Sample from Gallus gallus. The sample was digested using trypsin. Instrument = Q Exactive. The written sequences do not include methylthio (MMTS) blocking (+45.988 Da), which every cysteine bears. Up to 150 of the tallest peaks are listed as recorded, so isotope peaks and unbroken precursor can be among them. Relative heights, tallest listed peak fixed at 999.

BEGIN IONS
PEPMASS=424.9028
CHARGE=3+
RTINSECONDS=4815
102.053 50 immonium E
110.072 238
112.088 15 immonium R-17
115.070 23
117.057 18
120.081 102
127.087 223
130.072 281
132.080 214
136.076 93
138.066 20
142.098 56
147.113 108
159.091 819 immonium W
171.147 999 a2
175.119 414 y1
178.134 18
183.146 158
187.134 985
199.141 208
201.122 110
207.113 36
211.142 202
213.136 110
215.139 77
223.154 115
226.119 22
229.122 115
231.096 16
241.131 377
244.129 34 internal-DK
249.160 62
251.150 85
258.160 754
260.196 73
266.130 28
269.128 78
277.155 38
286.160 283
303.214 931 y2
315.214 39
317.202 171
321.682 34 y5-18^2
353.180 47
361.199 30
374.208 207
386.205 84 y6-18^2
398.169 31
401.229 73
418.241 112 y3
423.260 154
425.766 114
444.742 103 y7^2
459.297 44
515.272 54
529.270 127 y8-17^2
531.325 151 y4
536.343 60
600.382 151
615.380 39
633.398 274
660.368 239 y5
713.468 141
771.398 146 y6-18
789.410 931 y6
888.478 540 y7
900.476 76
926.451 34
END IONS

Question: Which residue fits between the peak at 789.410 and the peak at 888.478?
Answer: The two peaks differ by 99.068; this matches valine (V), residue mass 99.068.

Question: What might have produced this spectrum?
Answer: VVWVEELDKR - 0.99

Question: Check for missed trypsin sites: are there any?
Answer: The missed-cleavage count is 1, with no cut after K9.

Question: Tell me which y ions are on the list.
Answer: y1, y2, y3, y4, y5, y6 and y7.